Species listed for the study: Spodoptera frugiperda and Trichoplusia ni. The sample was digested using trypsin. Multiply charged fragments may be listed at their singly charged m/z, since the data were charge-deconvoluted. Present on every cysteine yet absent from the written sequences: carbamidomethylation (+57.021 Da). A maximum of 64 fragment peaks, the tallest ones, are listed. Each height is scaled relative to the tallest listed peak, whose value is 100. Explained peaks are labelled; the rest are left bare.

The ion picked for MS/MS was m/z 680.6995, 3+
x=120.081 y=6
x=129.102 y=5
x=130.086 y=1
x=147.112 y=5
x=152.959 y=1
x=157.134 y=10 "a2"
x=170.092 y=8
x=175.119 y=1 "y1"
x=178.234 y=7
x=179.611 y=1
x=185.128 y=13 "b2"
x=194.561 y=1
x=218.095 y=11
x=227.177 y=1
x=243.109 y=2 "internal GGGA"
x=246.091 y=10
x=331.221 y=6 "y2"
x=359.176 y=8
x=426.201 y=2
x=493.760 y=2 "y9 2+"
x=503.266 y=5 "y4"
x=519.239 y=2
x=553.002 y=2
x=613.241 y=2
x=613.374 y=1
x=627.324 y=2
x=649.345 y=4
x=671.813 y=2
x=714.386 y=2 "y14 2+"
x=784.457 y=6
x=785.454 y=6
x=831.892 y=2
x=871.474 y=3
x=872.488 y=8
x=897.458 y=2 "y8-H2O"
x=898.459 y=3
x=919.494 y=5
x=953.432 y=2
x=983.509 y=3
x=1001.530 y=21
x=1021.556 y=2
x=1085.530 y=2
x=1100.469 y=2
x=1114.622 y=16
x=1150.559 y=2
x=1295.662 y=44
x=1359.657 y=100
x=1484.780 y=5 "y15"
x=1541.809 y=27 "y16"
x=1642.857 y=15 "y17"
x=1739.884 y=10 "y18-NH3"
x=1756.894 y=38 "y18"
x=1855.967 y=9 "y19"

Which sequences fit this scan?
{"ALVNTGGGALTVAPTVN(deam)GDRR": "90%"}

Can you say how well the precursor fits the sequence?
Since the calculated m/z is 680.6993, the error works out to +0.3 ppm.

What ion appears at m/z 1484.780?
Identity of m/z 1484.780: y15 - the last 15 residues (GGALTVAPTVNGDRR), charge 1+.